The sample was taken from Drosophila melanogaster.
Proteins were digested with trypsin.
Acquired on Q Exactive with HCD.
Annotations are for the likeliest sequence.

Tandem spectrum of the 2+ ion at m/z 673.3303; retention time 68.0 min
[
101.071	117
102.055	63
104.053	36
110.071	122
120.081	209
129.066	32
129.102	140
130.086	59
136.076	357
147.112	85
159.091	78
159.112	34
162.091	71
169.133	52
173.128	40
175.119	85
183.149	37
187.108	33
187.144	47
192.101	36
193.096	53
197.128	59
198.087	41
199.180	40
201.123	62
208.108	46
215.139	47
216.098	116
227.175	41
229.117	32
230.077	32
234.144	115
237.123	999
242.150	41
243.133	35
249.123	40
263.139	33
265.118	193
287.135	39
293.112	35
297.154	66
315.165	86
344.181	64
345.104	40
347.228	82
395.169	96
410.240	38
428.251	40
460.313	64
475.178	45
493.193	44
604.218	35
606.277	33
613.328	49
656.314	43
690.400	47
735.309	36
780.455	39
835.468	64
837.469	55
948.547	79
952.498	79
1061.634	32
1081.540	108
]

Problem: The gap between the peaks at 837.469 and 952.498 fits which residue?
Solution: The gap is 115.029, which matches aspartate (D), residue mass 115.027.

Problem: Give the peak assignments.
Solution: 147.11 (y1+ +K); 234.14 (y2+ +S); 347.23 (y3+ +L); 460.31 (y4+ +L); 690.40 (y6+ +TE); 837.47 (y7+ +F); 952.50 (y8+ +D); 1081.54 (y9+ +E); 265.12 (b2+ +TY); 129.10 (y1-H2O+); 130.09 (y1-NH3+); 237.12 (a2+); 173.13 (internal LS-CO); 199.18 (internal LL-CO); 201.12 (internal LS); 215.14 (internal EL-CO); 227.18 (internal LL); 243.13 (internal EL); 249.12 (internal FT); 293.11 (internal YE); 344.18 (internal TEL); 493.19 (internal EDFT); 102.06 (imm. E); 120.08 (imm. F); 136.08 (imm. Y)

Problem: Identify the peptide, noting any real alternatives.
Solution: TYEDFTELLSK (firm)

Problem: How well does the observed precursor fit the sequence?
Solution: Theoretical m/z = 673.3297, thus error = +0.8 ppm.

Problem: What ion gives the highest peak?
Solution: The m/z 237.123 peak is a2+, meaning the first 2 residues (TY), charge 1+, minus CO.

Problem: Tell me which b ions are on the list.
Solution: b2.